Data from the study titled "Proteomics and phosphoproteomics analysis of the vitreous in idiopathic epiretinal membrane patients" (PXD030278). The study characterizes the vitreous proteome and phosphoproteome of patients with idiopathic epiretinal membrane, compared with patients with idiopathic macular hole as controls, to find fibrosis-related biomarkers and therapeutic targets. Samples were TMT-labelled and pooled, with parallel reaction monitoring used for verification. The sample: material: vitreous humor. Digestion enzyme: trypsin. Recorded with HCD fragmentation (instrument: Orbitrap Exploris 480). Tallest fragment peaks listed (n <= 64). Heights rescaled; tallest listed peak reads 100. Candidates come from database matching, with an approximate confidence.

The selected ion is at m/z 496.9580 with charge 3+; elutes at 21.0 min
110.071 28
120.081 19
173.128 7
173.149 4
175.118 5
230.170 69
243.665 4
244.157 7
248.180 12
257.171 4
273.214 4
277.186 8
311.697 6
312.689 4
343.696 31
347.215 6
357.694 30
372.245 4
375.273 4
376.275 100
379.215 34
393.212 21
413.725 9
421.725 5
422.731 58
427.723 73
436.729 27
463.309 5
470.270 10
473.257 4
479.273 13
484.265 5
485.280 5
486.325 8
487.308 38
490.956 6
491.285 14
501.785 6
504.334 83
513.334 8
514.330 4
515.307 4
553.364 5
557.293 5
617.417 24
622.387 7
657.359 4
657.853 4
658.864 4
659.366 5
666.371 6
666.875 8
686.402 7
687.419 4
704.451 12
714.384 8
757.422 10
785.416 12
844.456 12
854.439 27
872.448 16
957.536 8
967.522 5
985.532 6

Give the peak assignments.
m/z 230.170: whole tag
m/z 244.157: y2-NH3^2
m/z 257.171: a2
m/z 357.694: b5^2
m/z 376.275: y1
m/z 393.212: b6^2
m/z 427.723: b7-H2O^2
m/z 436.729: b7^2
m/z 484.265: b8-H2O^2
m/z 486.325: y2-H2O
m/z 487.308: y2-NH3
m/z 490.956: precursor-H2O^3
m/z 491.285: precursor-NH3^3
m/z 504.334: y2
m/z 557.293: b9^2
m/z 617.417: y3
m/z 687.419: y4-NH3
m/z 704.451: y4
m/z 714.384: b5
m/z 757.422: a6
m/z 785.416: b6
m/z 844.456: a7
m/z 854.439: b7-H2O
m/z 872.448: b7
m/z 957.536: a8
m/z 967.522: b8-H2O
m/z 985.532: b8

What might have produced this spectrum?
QRLRC[Carbamidomethyl]ASIQK[TMT6plex] (95%)

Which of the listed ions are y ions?
y1, y2, y3 and y4.

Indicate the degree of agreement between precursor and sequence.
Computed m/z 496.9592, giving -2.4 ppm error.